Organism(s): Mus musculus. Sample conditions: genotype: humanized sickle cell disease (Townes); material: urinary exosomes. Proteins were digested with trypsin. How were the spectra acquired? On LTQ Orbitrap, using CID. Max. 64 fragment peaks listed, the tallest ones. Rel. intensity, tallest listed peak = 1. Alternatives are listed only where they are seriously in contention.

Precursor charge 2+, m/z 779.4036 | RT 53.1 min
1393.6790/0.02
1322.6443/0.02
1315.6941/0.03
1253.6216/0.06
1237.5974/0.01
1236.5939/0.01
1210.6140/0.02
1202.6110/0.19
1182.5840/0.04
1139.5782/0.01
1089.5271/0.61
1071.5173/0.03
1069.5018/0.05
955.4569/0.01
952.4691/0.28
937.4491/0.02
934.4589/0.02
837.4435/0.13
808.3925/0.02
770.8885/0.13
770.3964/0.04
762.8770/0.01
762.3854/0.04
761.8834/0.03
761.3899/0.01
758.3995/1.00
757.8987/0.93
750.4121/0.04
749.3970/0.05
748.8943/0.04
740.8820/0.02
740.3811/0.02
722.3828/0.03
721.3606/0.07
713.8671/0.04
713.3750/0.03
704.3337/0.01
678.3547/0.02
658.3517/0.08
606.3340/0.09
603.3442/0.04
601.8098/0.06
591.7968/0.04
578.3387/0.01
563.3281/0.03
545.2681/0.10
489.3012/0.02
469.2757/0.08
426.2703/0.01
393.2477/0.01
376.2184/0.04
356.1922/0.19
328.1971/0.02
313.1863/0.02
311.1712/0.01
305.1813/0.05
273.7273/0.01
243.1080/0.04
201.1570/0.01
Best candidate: (+43.01)-AQIIHDSFNLASAK
Confidence in the match: probable, 85%
Runners-up: none close
Monoisotopic mass: 1556.7947 Da | Precursor error: -1.3 ppm | Share of listed intensity explained: 55% | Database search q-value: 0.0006 | Protein: Aminopeptidase N (Anpep, P97449) | Residues: 658-671 | Species: Mus musculus | Stretches of unproven order: S12-K14
Marked peaks:
m/z 1089.5271: y10
m/z 952.4691: y9
m/z 1202.6110: y11
m/z 356.1922: b3
m/z 837.4435: y8
m/z 770.8885: parent-NH3++
m/z 545.2681: y10++
m/z 606.3340: b5
m/z 658.3517: y12++
m/z 469.2757: b4
m/z 721.3606: b6
m/z 601.8098: y11++
m/z 1253.6216: b11
m/z 305.1813: y3
m/z 1069.5018: b9
m/z 770.3964: parent-H2O++
m/z 713.8671: y13-NH3++
m/z 243.1080: b2
m/z 750.4121: y7
m/z 1182.5840: b10
m/z 591.7968: b10++
m/z 376.2184: y4
m/z 603.3442: y6
m/z 1071.5173: y10-H2O
m/z 1315.6941: y12
m/z 713.3750: y13-H2O++
m/z 722.3828: y13++
m/z 1393.6790: b13-H2O
m/z 489.3012: y5
m/z 808.3925: b7
m/z 328.1971: a3
m/z 1322.6443: b12-H2O
m/z 937.4491: b8-H2O
m/z 934.4589: y9-H2O
m/z 955.4569: b8
m/z 578.3387: a5
m/z 704.3337: b6-NH3
m/z 1237.5974: b11-NH3 iso1
m/z 1236.5939: b11-NH3